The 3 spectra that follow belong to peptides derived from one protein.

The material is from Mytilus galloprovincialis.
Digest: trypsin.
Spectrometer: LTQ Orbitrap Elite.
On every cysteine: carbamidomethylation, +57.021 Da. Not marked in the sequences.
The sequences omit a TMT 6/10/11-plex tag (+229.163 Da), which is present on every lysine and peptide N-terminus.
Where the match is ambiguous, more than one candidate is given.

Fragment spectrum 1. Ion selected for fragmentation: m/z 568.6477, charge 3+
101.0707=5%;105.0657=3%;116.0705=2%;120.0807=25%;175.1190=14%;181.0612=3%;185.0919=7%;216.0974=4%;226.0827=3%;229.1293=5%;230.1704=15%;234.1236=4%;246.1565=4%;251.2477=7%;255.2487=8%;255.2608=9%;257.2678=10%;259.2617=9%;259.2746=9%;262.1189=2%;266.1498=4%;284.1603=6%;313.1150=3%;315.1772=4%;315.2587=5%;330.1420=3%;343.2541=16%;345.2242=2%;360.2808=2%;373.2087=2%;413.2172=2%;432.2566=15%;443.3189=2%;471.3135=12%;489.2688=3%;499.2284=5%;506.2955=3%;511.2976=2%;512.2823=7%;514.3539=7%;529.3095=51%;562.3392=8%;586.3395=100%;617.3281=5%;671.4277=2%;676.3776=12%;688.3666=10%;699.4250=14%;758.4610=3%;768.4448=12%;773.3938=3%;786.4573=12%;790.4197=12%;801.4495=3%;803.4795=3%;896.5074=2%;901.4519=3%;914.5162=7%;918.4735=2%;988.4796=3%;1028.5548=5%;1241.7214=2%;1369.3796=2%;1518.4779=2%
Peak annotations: 101.0707: imm(Q), 120.0807: imm(F), 175.1190: y1, 185.0919: int(PS), 216.0974: int(SQ), 229.1293: y2-NH3, 230.1704: cleaved tag, 234.1236: int(NF-CO), 246.1565: y2, 262.1189: int(NF), 266.1498: int(PSV-H2O), 284.1603: int(PSV), 315.2587: a1, 330.1420: int(SQN), 343.2541: b1, 345.2242: y3, 432.2566: y4, 443.3189: a2, 471.3135: b2, 511.2976: y5-H2O, 512.2823: y5-NH3, 529.3095: y5, 586.3395: b3, 671.4277: a4, 676.3776: y6, 699.4250: b4, 758.4610: a5, 768.4448: b5-H2O, 773.3938: y7-NH3, 786.4573: b5, 790.4197: y7, 896.5074: b6-H2O, 901.4519: y8-NH3, 914.5162: b6, 918.4735: y8, 988.4796: y9-NH3, 1028.5548: b7
Sequence: LQDISQNFPSVAR
P(correct): 99%

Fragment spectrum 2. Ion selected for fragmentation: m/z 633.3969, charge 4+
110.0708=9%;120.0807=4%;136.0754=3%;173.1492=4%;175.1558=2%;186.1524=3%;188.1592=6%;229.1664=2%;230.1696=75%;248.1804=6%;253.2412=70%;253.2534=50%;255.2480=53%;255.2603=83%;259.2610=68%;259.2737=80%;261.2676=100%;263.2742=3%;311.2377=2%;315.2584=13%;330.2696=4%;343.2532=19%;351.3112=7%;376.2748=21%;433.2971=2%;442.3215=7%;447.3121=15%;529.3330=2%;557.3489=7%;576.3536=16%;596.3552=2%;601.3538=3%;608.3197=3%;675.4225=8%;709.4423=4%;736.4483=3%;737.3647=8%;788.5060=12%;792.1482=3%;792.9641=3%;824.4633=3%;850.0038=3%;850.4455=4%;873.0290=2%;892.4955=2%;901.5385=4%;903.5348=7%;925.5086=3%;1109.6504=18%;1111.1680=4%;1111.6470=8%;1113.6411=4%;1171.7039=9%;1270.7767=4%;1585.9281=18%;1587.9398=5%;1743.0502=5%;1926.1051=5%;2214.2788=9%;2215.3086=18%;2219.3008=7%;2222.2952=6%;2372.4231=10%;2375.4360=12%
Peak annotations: 230.1696: cleaved tag, 315.2584: a1, 343.2532: b1, 376.2748: y1, 442.3215: b2, 447.3121: y2, 529.3330: b5 2+, 576.3536: y3, 675.4225: y4, 788.5060: y5, 792.9641: y10-H2O 2+, 903.5348: y6, 1171.7039: b6, 1270.7767: b7, 1585.9281: y10-NH3, 1743.0502: b9
Sequence: LVKEENVKDLVEAK
P(correct): 99%

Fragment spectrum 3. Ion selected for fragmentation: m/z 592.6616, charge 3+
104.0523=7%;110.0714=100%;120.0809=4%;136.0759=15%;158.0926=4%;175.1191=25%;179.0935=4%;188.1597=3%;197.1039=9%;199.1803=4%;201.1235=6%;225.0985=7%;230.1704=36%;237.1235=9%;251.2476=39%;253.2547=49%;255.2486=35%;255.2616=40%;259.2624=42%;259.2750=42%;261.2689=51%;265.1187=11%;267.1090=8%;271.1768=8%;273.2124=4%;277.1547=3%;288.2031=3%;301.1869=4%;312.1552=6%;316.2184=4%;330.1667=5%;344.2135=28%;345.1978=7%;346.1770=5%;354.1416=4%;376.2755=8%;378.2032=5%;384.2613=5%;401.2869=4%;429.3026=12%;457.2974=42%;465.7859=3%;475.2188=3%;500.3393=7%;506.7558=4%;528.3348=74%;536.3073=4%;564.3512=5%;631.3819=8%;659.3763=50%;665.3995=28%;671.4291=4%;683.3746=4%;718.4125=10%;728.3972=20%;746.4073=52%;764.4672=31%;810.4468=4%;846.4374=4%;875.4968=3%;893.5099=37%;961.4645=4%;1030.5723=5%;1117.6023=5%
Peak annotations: 104.0523: imm(M), 110.0714: imm(H), 136.0759: imm(Y), 158.0926: y1-NH3, 175.1191: y1, 197.1039: int(SH-CO), 201.1235: int(VT), 225.0985: int(SH), 230.1704: cleaved tag, 237.1235: int(TY-CO), 265.1187: int(TY), 267.1090: int(HE), 271.1768: y2-NH3, 277.1547: int(YL), 288.2031: y2, 312.1552: int(EVT-H2O), 316.2184: a1, 330.1667: int(EVT), 344.2135: b1, 354.1416: int(SHE), 378.2032: int(TYL), 384.2613: y3-NH3, 401.2869: y3, 429.3026: a2, 457.2974: b2, 500.3393: a3, 506.7558: b7 2+, 528.3348: b3, 564.3512: y4, 631.3819: a4, 659.3763: b4, 665.3995: y5, 718.4125: a5, 728.3972: b5-H2O, 746.4073: b5, 764.4672: y6, 875.4968: y7-H2O, 893.5099: y7, 1030.5723: y8, 1117.6023: y9
Sequence: NLAMSHEVTYLLR
P(correct): 99%

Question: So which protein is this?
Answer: UDP-glucose:glycoprotein glucosyltransferase (MGAL_10B055210, A0A8B6CDP2).